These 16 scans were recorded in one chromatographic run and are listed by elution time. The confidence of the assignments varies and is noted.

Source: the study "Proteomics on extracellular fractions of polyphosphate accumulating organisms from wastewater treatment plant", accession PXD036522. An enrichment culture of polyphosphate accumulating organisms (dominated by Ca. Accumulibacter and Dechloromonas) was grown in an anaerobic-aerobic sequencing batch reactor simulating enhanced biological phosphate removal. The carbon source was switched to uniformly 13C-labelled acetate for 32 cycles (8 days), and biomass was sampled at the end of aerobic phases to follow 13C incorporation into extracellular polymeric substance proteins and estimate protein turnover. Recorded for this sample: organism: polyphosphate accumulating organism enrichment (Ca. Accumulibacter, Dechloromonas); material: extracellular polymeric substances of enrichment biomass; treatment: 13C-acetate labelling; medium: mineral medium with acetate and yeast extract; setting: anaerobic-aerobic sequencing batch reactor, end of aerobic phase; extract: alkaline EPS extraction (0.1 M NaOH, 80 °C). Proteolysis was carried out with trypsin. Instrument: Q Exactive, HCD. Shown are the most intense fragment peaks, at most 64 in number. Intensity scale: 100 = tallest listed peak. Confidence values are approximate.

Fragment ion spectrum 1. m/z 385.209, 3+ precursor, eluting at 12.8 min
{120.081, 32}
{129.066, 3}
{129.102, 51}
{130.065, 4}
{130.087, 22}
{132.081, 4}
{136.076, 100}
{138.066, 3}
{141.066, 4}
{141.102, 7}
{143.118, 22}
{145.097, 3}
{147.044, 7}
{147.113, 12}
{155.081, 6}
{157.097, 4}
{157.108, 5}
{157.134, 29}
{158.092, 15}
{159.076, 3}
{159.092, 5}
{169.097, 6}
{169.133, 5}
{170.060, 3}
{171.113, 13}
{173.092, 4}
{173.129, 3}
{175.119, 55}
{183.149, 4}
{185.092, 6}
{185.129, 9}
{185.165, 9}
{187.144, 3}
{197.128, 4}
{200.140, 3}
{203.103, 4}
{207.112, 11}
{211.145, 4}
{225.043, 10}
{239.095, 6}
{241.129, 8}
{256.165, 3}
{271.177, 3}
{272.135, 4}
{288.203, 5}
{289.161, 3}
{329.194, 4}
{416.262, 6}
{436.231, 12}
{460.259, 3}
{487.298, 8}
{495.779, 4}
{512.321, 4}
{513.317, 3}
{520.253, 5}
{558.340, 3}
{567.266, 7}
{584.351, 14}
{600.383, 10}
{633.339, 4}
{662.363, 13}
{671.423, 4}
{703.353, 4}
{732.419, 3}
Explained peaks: immonium Y at 136.076, y1-H2O at 157.108, y1-NH3 at 158.092, y1 at 175.119, a2 at 207.112, y2-NH3 at 271.177, y2 at 288.203, int(ATR) at 329.194, y8++ at 460.259, y9++ at 495.779, y6 at 662.363, b7 at 703.353
Proposed peptides:
1) YATRPGGYLR - very likely

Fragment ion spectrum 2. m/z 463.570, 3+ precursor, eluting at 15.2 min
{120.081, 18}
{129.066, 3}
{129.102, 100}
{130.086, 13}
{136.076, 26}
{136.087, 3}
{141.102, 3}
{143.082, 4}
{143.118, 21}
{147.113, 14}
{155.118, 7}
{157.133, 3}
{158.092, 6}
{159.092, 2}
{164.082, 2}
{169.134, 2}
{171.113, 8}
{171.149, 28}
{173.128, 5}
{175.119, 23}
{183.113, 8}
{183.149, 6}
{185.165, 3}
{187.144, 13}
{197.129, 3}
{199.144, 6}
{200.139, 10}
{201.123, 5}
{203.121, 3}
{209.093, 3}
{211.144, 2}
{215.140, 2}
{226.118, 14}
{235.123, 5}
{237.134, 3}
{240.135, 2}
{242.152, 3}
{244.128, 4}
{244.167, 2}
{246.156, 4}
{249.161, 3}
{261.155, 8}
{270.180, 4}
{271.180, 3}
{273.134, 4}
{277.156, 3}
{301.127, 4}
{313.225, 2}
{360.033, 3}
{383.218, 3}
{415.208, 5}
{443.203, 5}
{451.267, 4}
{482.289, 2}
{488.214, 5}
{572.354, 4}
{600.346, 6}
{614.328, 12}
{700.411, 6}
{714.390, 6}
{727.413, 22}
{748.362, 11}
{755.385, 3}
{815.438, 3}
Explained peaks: immonium F at 120.081, y1-H2O at 129.102, y1-NH3 at 130.086, immonium Y at 136.076, y1 at 147.113, a2 at 171.149, b2 at 199.144, int(VAA) at 242.152, y2-NH3 at 244.128, y2 at 261.155, b3 at 270.180, int(AAYH) at 443.203, int(PQFD) at 488.214, y6 at 748.362
Proposed peptides:
1) VVAAYHPQFDNK - likely

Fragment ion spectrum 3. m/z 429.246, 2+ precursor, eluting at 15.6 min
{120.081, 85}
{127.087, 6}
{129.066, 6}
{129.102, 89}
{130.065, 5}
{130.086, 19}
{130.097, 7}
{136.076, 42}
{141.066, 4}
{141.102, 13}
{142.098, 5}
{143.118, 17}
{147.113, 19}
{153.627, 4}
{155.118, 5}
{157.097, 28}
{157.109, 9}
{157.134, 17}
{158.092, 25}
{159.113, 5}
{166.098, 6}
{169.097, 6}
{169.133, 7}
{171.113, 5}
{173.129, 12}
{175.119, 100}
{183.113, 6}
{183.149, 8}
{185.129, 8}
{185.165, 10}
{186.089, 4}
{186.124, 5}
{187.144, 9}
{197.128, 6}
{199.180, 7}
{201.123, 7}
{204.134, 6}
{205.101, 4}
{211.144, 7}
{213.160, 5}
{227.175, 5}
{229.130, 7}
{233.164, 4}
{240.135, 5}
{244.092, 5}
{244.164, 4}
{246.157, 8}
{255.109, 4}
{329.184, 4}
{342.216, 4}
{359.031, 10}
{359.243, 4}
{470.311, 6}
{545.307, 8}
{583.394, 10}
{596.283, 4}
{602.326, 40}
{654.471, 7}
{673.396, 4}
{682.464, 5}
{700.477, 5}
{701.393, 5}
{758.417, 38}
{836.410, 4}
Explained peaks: a2 at 129.102, b2 at 157.097, y1-H2O at 157.109, y1-NH3 at 158.092, y1 at 175.119, int(GGA) at 186.089, a3 at 186.124, y3-NH3 at 342.216, y3 at 359.243, y7 at 701.393, y8 at 758.417
Proposed peptides:
1) VGGAVDAIR - toss-up

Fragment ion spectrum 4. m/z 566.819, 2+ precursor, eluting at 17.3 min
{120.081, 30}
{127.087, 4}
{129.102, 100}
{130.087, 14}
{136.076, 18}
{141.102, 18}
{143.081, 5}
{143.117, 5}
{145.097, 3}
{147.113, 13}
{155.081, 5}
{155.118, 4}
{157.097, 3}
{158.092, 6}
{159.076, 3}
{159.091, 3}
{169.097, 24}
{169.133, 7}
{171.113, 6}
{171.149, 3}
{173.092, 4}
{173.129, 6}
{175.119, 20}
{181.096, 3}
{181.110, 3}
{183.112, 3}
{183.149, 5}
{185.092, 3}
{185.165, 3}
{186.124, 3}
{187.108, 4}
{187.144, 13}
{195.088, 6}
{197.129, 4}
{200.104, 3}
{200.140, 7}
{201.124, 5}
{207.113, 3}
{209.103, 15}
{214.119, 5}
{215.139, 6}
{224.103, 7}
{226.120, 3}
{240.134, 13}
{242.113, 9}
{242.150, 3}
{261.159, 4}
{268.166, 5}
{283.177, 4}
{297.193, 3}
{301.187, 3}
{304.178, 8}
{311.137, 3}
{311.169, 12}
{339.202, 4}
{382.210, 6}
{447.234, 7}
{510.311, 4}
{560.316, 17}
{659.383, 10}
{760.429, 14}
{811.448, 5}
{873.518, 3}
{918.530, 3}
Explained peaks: y1-NH3 at 158.092, b2 at 159.076, y1 at 175.119, b3-H2O at 242.113, y5 at 447.234, y6 at 560.316, y7 at 659.383, y8 at 760.429, y9 at 873.518
Proposed peptides:
1) ASTITVLGASGR - very likely

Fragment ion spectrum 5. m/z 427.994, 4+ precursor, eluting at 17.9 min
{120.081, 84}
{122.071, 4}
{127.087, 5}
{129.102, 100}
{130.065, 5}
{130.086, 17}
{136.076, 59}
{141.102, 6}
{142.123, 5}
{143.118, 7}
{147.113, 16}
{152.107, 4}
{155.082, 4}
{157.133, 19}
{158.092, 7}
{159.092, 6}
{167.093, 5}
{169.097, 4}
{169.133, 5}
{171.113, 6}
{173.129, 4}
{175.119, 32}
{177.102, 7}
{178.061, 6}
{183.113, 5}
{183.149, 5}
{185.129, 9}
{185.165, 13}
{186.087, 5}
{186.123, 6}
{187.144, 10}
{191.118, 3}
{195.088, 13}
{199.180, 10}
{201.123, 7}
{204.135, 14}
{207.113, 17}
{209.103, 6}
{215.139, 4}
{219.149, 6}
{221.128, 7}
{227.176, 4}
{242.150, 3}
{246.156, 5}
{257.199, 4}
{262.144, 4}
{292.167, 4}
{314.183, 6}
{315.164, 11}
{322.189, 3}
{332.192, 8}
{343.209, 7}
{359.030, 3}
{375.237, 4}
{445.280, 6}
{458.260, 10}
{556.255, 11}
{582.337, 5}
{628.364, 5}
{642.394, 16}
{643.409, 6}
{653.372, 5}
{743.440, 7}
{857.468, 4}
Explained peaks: immonium F at 120.081, y1-H2O at 129.102, y1-NH3 at 130.086, immonium Y at 136.076, y1 at 147.113, a2 at 157.133, b2 at 185.129, y2-H2O at 186.123, y2 at 204.135, y3-H2O at 314.183, y3-NH3 at 315.164, int(AHI) at 322.189, y3 at 332.192, y4 at 445.280, y5 at 582.337, y6 at 653.372, y8 at 857.468
Proposed peptides:
1) LAYKKTFGFAHIQGK - near certain

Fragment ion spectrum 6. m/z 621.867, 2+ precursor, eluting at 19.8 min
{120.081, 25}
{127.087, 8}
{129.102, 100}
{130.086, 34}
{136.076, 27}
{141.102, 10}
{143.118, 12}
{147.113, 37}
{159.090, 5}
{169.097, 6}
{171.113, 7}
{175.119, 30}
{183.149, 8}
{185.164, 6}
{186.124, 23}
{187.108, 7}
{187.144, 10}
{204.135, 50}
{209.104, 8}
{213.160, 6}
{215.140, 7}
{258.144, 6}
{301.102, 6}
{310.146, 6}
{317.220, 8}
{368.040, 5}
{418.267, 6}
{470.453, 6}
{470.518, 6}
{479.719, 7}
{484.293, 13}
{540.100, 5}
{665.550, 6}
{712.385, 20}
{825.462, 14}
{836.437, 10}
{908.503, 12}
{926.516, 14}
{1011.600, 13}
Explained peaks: y1-H2O at 129.102, y1-NH3 at 130.086, y1 at 147.113, y2-H2O at 186.124, y2-NH3 at 187.108, y2 at 204.135, y3 at 317.220, y4 at 418.267, b4 at 484.293, b6 at 712.385, b7 at 825.462, b8-H2O at 908.503, b8 at 926.516
Proposed peptides:
1) RVVEPMITLGK - toss-up
2) RVVEPMITIGK - toss-up

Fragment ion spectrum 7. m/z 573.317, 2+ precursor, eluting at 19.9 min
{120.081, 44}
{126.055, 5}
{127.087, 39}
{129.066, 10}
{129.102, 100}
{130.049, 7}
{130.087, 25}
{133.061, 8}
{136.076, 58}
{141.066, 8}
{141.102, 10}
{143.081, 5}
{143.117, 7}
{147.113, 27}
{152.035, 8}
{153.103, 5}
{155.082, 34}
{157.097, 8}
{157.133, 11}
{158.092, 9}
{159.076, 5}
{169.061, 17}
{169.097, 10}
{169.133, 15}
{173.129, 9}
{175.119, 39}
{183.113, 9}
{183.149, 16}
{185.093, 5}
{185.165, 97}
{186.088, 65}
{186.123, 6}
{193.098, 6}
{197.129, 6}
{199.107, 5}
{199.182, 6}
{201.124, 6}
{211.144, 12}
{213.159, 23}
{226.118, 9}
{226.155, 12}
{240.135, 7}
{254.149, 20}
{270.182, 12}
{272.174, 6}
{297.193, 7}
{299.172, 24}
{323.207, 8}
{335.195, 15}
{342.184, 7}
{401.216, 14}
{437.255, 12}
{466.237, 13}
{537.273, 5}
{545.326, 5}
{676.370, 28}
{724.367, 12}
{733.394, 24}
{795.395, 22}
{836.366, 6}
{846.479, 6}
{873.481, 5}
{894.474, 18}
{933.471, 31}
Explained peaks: y1-H2O at 129.102, y1-NH3 at 130.087, y1 at 147.113, a2 at 185.165, b2 at 213.159, b3 at 270.182, b4-H2O at 323.207, y3 at 335.195, int(PLM) at 342.184, y4 at 466.237, y6 at 676.370, y9 at 933.471
Proposed peptides:
1) LVGAEPLMSTK - very likely

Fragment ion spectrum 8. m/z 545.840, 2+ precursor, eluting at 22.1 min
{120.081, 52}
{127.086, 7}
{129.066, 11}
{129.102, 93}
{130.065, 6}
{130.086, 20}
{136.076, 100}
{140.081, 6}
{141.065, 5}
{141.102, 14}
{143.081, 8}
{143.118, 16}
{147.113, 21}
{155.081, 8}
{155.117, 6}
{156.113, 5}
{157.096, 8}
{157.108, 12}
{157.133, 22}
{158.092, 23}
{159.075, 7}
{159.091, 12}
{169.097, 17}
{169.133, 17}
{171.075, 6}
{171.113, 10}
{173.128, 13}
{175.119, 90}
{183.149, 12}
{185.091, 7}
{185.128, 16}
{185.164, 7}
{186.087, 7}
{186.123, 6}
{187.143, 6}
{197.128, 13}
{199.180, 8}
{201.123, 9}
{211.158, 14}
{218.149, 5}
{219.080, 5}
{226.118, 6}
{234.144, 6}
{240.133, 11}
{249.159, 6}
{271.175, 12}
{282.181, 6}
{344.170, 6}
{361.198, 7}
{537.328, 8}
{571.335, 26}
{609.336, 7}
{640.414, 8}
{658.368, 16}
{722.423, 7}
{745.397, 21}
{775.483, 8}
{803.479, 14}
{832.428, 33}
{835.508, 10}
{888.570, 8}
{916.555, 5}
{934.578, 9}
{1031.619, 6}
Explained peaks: y1-H2O at 157.108, a2 at 157.133, y1-NH3 at 158.092, y1 at 175.119, b2 at 185.128, y2-NH3 at 271.175, p-NH3++ at 537.328, y5 at 609.336, y6 at 722.423, a8 at 775.483, b8 at 803.479, y7 at 835.508, b9 at 916.555
Proposed peptides:
1) ALAILSPHLR - likely

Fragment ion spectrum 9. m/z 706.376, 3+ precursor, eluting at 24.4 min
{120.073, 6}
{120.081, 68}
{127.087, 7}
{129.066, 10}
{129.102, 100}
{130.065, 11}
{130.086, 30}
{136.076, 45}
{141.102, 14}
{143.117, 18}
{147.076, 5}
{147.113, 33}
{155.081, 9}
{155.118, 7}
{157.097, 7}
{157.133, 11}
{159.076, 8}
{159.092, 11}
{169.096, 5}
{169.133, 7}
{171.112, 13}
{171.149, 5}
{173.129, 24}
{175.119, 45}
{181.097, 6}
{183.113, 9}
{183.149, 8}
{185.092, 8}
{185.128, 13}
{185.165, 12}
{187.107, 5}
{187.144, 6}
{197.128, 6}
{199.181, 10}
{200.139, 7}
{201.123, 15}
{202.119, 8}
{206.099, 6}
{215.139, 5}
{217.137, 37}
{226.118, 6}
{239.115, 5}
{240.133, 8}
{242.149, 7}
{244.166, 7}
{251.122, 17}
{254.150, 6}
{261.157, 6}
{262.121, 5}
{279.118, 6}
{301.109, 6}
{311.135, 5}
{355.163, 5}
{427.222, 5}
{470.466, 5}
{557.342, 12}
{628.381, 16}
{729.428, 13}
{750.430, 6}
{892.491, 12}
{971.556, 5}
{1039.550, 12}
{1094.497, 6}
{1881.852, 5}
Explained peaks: none made
Proposed peptides: none found

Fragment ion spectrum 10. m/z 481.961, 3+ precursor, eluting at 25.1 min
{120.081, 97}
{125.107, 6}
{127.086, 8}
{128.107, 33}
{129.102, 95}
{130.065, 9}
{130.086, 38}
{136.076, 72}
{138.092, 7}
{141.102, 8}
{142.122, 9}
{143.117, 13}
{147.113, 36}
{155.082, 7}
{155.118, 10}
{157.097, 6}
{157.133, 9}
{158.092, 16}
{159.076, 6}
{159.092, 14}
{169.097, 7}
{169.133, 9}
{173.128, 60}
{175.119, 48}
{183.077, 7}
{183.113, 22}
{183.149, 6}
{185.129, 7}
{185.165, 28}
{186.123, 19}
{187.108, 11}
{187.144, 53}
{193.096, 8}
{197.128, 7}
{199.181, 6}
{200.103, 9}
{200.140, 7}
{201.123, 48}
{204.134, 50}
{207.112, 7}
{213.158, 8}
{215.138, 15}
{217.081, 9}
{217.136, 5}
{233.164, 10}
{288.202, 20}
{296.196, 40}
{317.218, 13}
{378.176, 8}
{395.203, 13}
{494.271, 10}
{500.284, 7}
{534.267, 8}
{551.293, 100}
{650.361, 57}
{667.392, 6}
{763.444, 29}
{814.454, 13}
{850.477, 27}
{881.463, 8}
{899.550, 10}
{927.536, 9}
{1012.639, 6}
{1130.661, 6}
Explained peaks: immonium F at 120.081, y1-H2O at 129.102, y1-NH3 at 130.086, y1 at 147.113, a2 at 173.128, b2-H2O at 183.113, y2-H2O at 186.123, y2-NH3 at 187.108, b2 at 201.123, y2 at 204.134, b3-H2O at 296.196, y3 at 317.218, y11 at 1130.661
Proposed peptides:
1) VTLFSARPGVVIGK - very likely

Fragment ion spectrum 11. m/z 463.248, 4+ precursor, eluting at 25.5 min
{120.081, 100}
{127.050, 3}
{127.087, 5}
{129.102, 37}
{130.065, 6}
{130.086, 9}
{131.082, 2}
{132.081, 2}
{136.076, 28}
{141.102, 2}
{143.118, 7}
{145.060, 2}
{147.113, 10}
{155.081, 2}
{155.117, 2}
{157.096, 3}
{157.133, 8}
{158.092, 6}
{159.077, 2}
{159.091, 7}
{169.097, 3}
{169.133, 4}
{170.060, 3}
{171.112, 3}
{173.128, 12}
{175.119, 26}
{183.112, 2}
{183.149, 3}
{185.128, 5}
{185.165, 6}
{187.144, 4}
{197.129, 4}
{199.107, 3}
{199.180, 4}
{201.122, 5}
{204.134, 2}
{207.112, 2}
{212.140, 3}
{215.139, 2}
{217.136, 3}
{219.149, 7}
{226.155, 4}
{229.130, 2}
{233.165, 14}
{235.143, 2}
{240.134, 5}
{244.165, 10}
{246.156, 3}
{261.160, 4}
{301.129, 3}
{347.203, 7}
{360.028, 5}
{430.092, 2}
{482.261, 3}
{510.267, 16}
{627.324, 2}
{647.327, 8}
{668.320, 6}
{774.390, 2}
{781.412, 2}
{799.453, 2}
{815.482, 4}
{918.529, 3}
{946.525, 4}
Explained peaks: immonium F at 120.081, b2-H2O at 127.050, immonium Y at 136.076, b2 at 145.060, y1-NH3 at 158.092, int(PT-CO) at 171.112, int(SL-CO) at 173.128, y1 at 175.119, int(SL-H2O) at 183.112, int(TL-CO) at 187.144, int(TL-H2O) at 197.129, int(PT) at 199.107, int(SL) at 201.122, int(TL) at 215.139, y2-NH3 at 229.130, int(LF-CO) at 233.165, b3-H2O at 240.134, y2 at 246.156, int(LF) at 261.160, int(HY) at 301.129, y3 at 347.203, y4 at 510.267, y5 at 647.327
Proposed peptides:
1) GSLFVTRPTLMHYTAR - very likely

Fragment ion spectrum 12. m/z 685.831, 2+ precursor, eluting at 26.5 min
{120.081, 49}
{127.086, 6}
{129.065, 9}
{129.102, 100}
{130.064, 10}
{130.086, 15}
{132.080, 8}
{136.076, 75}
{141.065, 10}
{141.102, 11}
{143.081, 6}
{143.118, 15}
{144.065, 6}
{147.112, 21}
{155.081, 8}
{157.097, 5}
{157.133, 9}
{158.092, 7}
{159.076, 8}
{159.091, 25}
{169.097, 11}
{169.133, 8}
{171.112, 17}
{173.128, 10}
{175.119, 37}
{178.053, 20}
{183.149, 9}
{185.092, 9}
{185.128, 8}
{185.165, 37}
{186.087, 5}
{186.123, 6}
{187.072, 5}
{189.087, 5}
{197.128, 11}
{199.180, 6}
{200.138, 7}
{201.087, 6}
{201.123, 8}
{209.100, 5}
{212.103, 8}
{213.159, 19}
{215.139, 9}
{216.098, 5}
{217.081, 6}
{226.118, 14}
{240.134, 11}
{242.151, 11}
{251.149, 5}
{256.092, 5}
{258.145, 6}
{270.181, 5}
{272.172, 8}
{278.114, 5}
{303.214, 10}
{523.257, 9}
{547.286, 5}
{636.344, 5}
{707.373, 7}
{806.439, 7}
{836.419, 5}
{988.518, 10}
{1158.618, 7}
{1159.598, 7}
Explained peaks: y1-H2O at 129.102, y1-NH3 at 130.086, immonium Y at 136.076, y1 at 147.112, a2 at 189.087, b2 at 217.081, b3-H2O at 256.092, y5 at 523.257, y6 at 636.344, y7 at 707.373, y8 at 806.439
Proposed peptides:
1) DTGGYAVALASSMK - very likely

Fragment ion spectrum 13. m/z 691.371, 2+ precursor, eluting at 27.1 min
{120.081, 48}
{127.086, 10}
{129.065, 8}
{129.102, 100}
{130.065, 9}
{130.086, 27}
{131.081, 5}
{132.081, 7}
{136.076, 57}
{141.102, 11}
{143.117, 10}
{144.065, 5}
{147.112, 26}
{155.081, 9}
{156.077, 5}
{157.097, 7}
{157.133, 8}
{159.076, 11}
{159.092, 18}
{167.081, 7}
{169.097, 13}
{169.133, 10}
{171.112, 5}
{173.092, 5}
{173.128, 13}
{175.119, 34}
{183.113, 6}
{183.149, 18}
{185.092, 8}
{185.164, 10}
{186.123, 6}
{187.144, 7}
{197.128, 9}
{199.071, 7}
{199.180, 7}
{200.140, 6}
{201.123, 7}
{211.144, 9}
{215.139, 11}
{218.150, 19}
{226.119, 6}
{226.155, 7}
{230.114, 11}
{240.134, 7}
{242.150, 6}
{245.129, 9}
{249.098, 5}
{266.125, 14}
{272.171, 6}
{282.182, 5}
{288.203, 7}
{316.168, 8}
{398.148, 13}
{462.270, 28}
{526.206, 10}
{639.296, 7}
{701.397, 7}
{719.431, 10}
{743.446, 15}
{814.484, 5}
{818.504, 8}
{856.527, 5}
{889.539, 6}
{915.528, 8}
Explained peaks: immonium F at 120.081, y1-H2O at 129.102, y1-NH3 at 130.086, y1 at 147.112, y2-H2O at 200.140, y2-NH3 at 201.123, y2 at 218.150, int(LPA) at 282.182, int(PFA) at 316.168, b3 at 398.148, y4 at 462.270, b4 at 526.206, b5 at 639.296, y7 at 743.446, y8 at 856.527
Proposed peptides:
1) MEHQLPALPFAK - near certain

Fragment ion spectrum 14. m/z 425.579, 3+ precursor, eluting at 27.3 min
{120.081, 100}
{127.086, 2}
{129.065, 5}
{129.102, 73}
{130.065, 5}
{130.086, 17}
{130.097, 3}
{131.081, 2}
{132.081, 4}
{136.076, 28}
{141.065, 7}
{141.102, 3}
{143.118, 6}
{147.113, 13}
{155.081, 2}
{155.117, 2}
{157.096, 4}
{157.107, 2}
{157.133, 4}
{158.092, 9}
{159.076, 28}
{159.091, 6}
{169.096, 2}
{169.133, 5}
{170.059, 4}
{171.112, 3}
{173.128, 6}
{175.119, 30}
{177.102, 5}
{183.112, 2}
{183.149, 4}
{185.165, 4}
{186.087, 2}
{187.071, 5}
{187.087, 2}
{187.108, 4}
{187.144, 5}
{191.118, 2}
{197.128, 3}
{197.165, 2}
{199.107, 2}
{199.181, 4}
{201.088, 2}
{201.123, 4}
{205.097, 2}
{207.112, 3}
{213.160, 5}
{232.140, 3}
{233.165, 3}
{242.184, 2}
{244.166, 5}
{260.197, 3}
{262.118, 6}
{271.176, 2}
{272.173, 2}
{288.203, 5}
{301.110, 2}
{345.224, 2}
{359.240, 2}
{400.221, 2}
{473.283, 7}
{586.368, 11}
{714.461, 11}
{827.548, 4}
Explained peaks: immonium F at 120.081, int(AG) at 129.065, y1-H2O at 157.107, y1-NH3 at 158.092, a2 at 159.076, y1 at 175.119, int(GF-CO) at 177.102, int(NA) at 186.087, b2 at 187.071, int(GF) at 205.097, int(IK) at 242.184, int(GGF) at 262.118, y2-NH3 at 271.176, y2 at 288.203, y3 at 359.240, y4 at 473.283, y5 at 586.368, y6 at 714.461, y7 at 827.548
Proposed peptides:
1) DAGGFIKLNALR - near certain

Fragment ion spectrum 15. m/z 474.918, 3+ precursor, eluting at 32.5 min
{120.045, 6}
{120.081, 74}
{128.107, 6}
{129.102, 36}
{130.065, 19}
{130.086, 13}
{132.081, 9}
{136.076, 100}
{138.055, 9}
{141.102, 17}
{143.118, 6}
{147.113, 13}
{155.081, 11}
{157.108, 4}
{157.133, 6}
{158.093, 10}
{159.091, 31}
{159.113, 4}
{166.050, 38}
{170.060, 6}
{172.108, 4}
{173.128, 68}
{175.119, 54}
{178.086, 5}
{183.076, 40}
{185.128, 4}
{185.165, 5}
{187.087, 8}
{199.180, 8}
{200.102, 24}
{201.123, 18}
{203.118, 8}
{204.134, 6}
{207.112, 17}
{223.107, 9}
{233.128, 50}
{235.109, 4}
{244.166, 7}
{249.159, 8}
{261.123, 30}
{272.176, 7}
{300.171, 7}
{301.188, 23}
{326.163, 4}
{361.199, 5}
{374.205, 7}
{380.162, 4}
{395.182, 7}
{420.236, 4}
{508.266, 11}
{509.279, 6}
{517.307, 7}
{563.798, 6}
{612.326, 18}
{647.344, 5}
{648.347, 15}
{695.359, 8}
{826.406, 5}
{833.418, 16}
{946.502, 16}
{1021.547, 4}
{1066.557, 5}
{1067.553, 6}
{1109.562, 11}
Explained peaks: immonium F at 120.081, immonium Y at 136.076, y1-H2O at 157.108, y1-NH3 at 158.093, immonium W at 159.091, a2 at 172.108, y1 at 175.119, b2-NH3 at 183.076, b2 at 200.102, int(PY-CO) at 233.128, int(PY) at 261.123, int(LW-CO) at 272.176, int(LW) at 300.171, y2 at 361.199, int(PYL) at 374.205, y3 at 508.266, y7++ at 563.798, y8++ at 612.326, y4-NH3 at 647.344, y5-NH3 at 833.418, y6-NH3 at 946.502, y7-NH3 at 1109.562
Proposed peptides:
1) AQPYLWRFWR - very likely

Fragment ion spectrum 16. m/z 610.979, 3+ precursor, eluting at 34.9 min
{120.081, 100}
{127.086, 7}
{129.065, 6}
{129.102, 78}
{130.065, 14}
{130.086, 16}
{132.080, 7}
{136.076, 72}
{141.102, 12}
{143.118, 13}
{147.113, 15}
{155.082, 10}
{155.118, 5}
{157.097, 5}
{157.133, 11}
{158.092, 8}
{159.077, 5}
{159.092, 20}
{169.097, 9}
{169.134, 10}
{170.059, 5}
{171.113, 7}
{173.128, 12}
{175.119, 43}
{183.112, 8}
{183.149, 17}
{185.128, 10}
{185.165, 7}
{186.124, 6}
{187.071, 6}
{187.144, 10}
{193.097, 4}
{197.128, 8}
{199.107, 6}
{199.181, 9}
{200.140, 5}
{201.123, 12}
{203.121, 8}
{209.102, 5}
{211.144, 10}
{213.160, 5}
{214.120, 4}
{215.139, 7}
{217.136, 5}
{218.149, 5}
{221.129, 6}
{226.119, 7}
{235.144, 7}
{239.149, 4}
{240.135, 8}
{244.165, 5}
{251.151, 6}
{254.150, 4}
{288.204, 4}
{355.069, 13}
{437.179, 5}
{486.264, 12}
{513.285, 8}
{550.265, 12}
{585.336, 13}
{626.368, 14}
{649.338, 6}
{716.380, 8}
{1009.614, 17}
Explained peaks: immonium Y at 136.076, y1-NH3 at 158.092, y1 at 175.119, a2 at 235.144, int(PAA) at 240.135, y3 at 437.179, y4-CH4SO at 486.264, b4 at 513.285, y4 at 550.265, y5-CH4SO at 585.336, b5 at 626.368, y5 at 649.338, y6-CH4SO at 716.380
Proposed peptides:
1) YVLHLPAAGEMVLM[+15.9949]DR - likely